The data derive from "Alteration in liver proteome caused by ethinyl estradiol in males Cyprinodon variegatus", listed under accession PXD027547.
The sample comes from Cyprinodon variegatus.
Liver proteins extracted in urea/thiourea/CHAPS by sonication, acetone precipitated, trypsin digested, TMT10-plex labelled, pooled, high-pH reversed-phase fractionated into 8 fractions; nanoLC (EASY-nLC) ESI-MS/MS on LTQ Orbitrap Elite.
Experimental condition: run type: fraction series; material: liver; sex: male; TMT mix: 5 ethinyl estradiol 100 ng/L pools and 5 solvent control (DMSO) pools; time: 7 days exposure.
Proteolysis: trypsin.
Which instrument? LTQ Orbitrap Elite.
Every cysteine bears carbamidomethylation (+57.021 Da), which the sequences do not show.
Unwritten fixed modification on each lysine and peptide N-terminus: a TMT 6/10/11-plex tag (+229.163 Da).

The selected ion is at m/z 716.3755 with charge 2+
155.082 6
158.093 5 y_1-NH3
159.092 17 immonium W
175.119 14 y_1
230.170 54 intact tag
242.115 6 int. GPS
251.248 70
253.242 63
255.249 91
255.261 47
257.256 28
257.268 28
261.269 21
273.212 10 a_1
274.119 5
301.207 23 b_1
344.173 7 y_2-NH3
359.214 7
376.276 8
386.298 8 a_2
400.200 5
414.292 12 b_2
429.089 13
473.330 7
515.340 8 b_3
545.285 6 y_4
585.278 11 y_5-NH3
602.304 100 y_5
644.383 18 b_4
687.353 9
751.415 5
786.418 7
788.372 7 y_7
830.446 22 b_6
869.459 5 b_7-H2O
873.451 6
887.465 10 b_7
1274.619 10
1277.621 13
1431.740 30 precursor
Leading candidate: ALTEADGPSWR
Confidence: very high, 99%
Alternatives: none
PTMs: only the fixed ones
Elemental formula: C60[13C]4H99N16[15N]O20
Calculated mass: 1430.7357 Da
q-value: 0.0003
Precursor neutral mass: 1430.736 Da
Residues the ladder does not order: A5-D6, P8-W10